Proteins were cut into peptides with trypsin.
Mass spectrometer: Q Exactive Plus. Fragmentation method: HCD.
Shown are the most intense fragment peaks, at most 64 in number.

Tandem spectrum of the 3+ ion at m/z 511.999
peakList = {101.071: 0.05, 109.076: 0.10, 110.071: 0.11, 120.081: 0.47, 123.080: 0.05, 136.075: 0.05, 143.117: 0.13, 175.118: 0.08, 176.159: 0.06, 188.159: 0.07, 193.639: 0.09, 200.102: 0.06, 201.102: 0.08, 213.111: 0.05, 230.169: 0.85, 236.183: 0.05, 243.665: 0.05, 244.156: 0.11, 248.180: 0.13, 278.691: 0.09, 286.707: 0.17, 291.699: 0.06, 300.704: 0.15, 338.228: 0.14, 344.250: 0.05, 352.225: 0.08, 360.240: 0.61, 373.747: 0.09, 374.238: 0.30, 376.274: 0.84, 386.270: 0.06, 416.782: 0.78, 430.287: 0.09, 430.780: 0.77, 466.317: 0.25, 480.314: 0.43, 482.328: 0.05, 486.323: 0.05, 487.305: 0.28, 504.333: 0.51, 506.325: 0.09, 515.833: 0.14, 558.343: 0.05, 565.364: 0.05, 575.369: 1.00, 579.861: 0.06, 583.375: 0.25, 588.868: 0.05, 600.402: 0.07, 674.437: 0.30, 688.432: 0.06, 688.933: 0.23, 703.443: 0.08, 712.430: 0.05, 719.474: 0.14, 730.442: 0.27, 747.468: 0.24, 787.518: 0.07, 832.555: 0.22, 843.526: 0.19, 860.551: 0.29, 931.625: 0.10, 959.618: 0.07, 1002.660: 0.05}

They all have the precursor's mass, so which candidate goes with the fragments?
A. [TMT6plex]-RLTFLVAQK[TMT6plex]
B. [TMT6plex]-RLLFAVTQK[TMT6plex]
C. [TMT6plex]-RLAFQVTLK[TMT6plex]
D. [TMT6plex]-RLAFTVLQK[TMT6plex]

Pick A, [TMT6plex]-RLTFLVAQK[TMT6plex]. How many b and y ions match? 17 for A, 6 for B, 4 for C and 6 for D.

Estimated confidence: 0.99
Explained peaks:
| m/z | ion |
|---|---|
| 101.071 | Q immonium |
| 120.081 | F immonium |
| 193.639 | b1++ |
| 200.102 | int. AQ |
| 230.169 | intact tag |
| 244.156 | y2-NH3++ |
| 291.699 | b3-H2O++ |
| 300.704 | b3++ |
| 374.238 | b4++ |
| 376.274 | y1+ |
| 386.270 | b1+ |
| 430.780 | b5++ |
| 480.314 | b6++ |
| 482.328 | b2-NH3+ |
| 486.323 | y2-H2O+ |
| 487.305 | y2-NH3+ |
| 504.333 | y2+ |
| 506.325 | prec-NH3+++ |
| 515.833 | b7++ |
| 558.343 | y3-NH3+ |
| 575.369 | y3+ |
| 579.861 | b8++ |
| 583.375 | b3-NH3+ |
| 600.402 | b3+ |
| 674.437 | y4+ |
| 719.474 | a4+ |
| 730.442 | b4-NH3+ |
| 747.468 | b4+ |
| 787.518 | y5+ |
| 832.555 | a5+ |
| 843.526 | b5-NH3+ |
| 860.551 | b5+ |
| 931.625 | a6+ |
| 959.618 | b6+ |